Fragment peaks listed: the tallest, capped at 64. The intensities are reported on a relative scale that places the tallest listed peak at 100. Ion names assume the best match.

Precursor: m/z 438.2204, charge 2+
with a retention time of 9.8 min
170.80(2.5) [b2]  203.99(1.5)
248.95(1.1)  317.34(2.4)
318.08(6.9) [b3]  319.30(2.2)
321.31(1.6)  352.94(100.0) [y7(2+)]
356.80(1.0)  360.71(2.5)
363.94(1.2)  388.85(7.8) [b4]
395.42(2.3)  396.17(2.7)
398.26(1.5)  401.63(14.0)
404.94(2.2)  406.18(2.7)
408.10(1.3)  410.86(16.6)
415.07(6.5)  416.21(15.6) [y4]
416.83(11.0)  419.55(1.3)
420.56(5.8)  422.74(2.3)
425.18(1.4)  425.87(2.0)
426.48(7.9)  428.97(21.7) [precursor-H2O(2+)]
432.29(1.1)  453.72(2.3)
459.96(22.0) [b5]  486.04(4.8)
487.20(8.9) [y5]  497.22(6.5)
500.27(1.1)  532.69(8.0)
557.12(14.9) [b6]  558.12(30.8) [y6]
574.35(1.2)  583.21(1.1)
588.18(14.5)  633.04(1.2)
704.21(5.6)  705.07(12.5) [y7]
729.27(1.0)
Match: GLM[Oxidation]AAPN[Deamidated]GK (very strong)
PTMs: oxidation on M3 and deamidation on N7
Chemical formula: C36H62N10O13S
Error: +5.0 ppm
Share of listed intensity explained: 63%
Bonds covered: 5 of 8
From protein: DNA-directed RNA polymerase subunit beta' (rpoC, A0A2T5IJC0)
Protein positions: 749-757
Neutral mass: 874.426 Da

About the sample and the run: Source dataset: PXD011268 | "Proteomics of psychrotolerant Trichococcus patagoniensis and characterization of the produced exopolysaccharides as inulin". The sample was sourced from Trichococcus patagoniensis. Experimental condition: strain: DSM 18806T; material: cells; treatment: growth at 0 °C; extract: French press lysate, in-gel tryptic digest; fraction: gel slice a. The sample was digested using trypsin. Fragmentation: CID; instrument: LTQ Orbitrap. Fragment m/z values are accurate only to about 0.5.